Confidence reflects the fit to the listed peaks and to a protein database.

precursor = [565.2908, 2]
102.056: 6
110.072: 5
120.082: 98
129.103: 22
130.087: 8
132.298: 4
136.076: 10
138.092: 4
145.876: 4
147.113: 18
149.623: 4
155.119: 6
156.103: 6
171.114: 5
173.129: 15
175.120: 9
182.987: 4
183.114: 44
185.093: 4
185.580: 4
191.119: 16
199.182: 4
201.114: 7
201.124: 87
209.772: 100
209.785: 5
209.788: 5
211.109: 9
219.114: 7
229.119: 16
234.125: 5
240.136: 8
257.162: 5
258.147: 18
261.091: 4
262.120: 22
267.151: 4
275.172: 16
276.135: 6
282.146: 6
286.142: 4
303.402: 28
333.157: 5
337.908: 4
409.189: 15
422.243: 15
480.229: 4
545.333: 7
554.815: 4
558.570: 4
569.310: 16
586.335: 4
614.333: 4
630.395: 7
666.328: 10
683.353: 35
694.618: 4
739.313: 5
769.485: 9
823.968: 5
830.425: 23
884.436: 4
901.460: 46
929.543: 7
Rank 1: EVAFNFFQK (near certain)
Mods: none; Theoretical neutral mass: 1128.5604 Da; Error: +5.9 ppm; Matched intensity: 60%; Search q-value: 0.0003; Protein's organism: Drosophila melanogaster; Precursor neutral mass: 1128.567 Da
Assigned peaks: 102.06 = a1+ | 120.08 = immonium F | 129.10 = y1-H2O+ | 130.09 = y1-NH3+ | 147.11 = y1+ | 171.11 = internal-VA | 191.12 = internal-AF-CO | 201.12 = a2+ | 211.11 = b2-H2O+ | 219.11 = internal-AF | 229.12 = b2+ | 234.13 = internal-FN-CO | 257.16 = y2-H2O+ | 258.15 = y2-NH3+ | 262.12 = internal-FN | 275.17 = y2+ | 276.14 = internal-FQ | 282.15 = b3-H2O+ | 333.16 = internal-AFN | 409.19 = internal-FNF | 422.24 = y3+ | 480.23 = internal-AFNF | 569.31 = y4+ | 666.33 = y5-NH3+ | 683.35 = y5+ | 830.43 = y6+ | 884.44 = y7-NH3+ | 901.46 = y7+

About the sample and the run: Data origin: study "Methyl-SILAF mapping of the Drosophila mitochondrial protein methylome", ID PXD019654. The sample originates from Drosophila melanogaster. Digestion of the proteins employed trypsin. Ion dissociation was performed by HCD.